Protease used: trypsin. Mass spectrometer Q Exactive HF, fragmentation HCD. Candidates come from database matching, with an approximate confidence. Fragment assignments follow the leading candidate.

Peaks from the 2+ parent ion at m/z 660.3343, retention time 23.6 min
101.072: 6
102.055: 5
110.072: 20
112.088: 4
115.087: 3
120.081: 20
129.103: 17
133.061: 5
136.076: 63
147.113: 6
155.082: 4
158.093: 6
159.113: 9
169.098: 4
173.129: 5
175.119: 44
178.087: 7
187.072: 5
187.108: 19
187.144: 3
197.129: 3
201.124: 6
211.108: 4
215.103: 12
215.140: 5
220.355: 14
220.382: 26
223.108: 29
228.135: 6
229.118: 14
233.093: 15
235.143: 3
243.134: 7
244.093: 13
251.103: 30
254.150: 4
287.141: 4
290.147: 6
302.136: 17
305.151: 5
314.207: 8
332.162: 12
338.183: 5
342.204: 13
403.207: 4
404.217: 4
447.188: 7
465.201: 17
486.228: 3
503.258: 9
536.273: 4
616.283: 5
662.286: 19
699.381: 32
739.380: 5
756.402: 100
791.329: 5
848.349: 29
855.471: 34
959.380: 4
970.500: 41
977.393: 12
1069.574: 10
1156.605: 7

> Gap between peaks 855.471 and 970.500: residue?
Measured gap 115.029 versus residue mass 115.027: a match to aspartate (D).

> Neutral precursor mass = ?
Subtract 1.00728 from the m/z and multiply the result by 2: 1318.654 Da.

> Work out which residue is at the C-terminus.
It is arginine (R).

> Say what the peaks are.
112.088 imm(R-NH3) | 136.076 imm(Y) | 155.082 int GP | 158.093 y1-NH3 | 159.113 int SV-CO | 169.098 int SV-H2O | 175.119 y1 | 187.108 int SV | 197.129 int PV | 215.103 int VD | 223.108 a2 | 233.093 b2-H2O | 251.103 b2 | 254.150 int VGP | 290.147 y2 | 302.136 int SVD | 332.162 b3-H2O | 447.188 b4-H2O | 465.201 b4 | 486.228 y4-NH3 | 503.258 y4 | 699.381 y6 | 739.380 y7-NH3 | 756.402 y7 | 855.471 y8 | 970.500 y9 | 1069.574 y10 | 1156.605 y11

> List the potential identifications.
YSVDVGPVNVDR (0.99)

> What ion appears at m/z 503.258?
The ion at m/z 503.258 is y4, corresponding to the last 4 residues (NVDR), charge 1+.

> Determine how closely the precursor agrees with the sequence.
Calculation gives m/z 660.3331, hence an error of +1.8 ppm.

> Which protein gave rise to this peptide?
Uncharacterized protein (BN1205_031305, A0A0F7V3L1), residues 22 to 33 (other genes whose proteins hold it: 1).